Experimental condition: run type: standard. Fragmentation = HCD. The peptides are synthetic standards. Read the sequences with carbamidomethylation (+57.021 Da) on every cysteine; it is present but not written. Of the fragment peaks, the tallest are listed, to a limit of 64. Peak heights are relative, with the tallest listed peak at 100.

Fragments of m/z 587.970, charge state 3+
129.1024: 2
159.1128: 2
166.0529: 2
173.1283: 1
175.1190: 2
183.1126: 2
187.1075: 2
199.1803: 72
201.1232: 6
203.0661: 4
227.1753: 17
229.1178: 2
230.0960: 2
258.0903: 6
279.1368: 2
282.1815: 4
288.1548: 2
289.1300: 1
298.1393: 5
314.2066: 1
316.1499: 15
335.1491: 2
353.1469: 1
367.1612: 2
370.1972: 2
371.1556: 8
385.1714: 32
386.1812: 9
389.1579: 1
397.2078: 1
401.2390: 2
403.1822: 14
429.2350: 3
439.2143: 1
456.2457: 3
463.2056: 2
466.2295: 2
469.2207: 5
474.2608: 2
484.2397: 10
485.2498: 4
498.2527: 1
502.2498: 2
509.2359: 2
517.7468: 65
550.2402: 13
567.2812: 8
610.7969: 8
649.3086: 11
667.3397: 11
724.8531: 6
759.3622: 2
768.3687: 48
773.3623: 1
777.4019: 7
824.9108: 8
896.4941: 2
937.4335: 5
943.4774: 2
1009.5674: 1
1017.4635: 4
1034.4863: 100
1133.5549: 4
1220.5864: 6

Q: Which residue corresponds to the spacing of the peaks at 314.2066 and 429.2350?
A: The gap comes to 115.0284. The residue that fits is aspartate (D), residue mass 115.0269.

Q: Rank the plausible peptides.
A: IISDISVPCKVSQCR (99%)

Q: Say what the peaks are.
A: internal SV-CO (159.11) | internal IS-CO (173.13) | y1 (175.12) | internal IS-H2O (183.11) | internal SV (187.11) | a2 (199.18) | internal IS (201.12) | internal SD (203.07) | b2 (227.18) | internal DI (229.12) | internal PC-CO (230.10) | internal PC (258.09) | b3 (314.21) | y5-H2O^2+ (316.15) | y2 (335.15) | a4 (401.24) | internal SDIS (403.18) | b4 (429.24) | y3 (463.21) | y7^2+ (469.22) | y8-NH3^2+ (509.24) | y8^2+ (517.75) | y4 (550.24) | y9^2+ (567.28) | y10^2+ (610.80) | y5 (649.31) | y11^2+ (667.34) | y12^2+ (724.85) | y13-H2O^2+ (759.36) | y13^2+ (768.37) | y6 (777.40) | y14^2+ (824.91) | y7 (937.43) | y8-NH3 (1017.46) | y8 (1034.49) | y9 (1133.55) | y10 (1220.59)

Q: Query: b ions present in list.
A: b2, b3 and b4.